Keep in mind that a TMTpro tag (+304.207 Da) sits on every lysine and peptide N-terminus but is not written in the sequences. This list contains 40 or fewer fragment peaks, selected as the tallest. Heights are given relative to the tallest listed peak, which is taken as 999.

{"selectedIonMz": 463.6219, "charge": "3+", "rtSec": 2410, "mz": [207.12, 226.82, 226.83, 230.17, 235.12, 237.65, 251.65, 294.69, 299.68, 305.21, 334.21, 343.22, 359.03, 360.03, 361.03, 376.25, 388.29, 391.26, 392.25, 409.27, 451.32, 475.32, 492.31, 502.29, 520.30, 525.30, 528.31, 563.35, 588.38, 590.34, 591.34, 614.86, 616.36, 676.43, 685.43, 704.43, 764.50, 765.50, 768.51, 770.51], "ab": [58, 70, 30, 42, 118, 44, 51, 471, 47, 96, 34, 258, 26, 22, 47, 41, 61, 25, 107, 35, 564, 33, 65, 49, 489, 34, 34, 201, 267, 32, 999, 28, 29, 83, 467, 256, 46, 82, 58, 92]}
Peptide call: SQAIPHK (prob. 98%)
Modifications: only the fixed ones | Calculated mass: 1387.8433 Da | Precursor mass error: +0.4 ppm | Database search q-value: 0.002 | Precursor neutral mass: 1387.844 Da | Residues whose order the peaks leave open: none
Identified fragments:
451.32 y1
588.38 y2
294.69 y2 2+
685.43 y3
343.22 y3 2+
392.25 b1
520.30 b2
591.34 b3
704.43 b4
502.29 b2-H2O
492.31 a2
563.35 a3
676.43 a4
207.12 internal-PH-CO
235.12 internal-PH
305.21 cleaved tag

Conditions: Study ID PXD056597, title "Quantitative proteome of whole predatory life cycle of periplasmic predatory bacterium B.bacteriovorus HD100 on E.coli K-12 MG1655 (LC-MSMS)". Organism(s): Bdellovibrio bacteriovorus HD100. Recorded for this sample: strain: HD100 and K-12 MG1655; material: cell pellet; genotype: wild type; medium: Ca/HEPES buffer. For digestion, trypsin was used. The experiment used Orbitrap Fusion Lumos as its mass spectrometer.